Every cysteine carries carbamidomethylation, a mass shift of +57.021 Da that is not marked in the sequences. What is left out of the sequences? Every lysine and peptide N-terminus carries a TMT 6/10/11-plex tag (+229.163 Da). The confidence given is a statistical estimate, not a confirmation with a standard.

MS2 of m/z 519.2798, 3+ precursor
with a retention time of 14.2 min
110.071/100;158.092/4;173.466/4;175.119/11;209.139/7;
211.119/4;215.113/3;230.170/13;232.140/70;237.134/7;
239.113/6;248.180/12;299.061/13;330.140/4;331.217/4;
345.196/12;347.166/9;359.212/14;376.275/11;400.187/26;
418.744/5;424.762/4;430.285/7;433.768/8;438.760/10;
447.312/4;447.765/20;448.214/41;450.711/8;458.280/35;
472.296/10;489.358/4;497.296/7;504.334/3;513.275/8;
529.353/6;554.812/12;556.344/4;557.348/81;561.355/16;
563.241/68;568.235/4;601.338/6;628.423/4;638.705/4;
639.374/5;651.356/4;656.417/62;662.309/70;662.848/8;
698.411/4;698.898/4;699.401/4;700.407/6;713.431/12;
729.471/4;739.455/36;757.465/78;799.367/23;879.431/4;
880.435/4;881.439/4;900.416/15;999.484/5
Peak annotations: 175.119 -> y1 | 232.140 -> y2 | 347.166 -> y3 | 448.214 -> y4 | 563.241 -> y5 | 662.309 -> y6 | 799.367 -> y7 | 400.187 -> y7^2 | 900.416 -> y8 | 450.711 -> y8^2 | 999.484 -> y9 | 345.196 -> b1 | 458.280 -> b2 | 557.348 -> b3 | 656.417 -> b4 | 757.465 -> b5 | 447.765 -> b6^2 | 497.296 -> b7^2 | 554.812 -> b8^2 | 662.848 -> b10^2 | 158.092 -> y1-NH3 | 215.113 -> y2-NH3 | 330.140 -> y3-NH3 | 739.455 -> b5-H2O | 438.760 -> b6-H2O^2 | 430.285 -> a2 | 529.353 -> a3 | 628.423 -> a4 | 729.471 -> a5 | 513.275 -> precursor-H2O^3 | 209.139 -> internal HV-CO | 211.119 -> internal TH-CO | 237.134 -> internal HV | 239.113 -> internal TH | 110.071 -> imm(H) | 230.170 -> cleaved tag
Rank 1: DIVVTHVDTN(deam)GR 0.99
Modifications: deamidation on N10 | Chemical formula: C63[13C]4H111N18[15N]O23 | Theoretical neutral mass: 1554.8205 Da | Cleavages seen: 11 of 11 | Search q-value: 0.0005 | Organism: Chaetomium thermophilum | Measured neutral mass: 1554.818 Da | Stretches of unproven order: none

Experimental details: Sample: Thermochaetoides thermophila. Cleavage enzyme: trypsin. Run on Q Exactive Plus, fragmented with HCD.